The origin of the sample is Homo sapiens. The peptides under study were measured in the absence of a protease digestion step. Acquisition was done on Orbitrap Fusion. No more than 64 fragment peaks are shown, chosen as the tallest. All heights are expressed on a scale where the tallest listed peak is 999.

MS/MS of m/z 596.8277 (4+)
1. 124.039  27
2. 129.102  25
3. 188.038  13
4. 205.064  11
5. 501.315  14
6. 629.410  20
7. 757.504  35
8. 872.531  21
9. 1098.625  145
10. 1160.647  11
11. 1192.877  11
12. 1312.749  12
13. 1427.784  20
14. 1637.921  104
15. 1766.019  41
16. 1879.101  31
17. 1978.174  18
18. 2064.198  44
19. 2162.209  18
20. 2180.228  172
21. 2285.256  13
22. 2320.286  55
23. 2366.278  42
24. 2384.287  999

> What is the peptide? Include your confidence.
GM(ox)DSVIKPLDTIPEDKKVRVQ - high, 99%

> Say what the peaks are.
205.064 = b2, 501.315 = y4, 629.410 = y5, 757.504 = y6, 872.531 = y7, 1098.625 = y9, 1312.749 = y11, 1427.784 = y12, 1637.921 = y14, 1766.019 = y15, 1879.101 = y16, 1978.174 = y17, 2162.209 = y19-H2O, 2180.228 = y19, 2384.287 = prec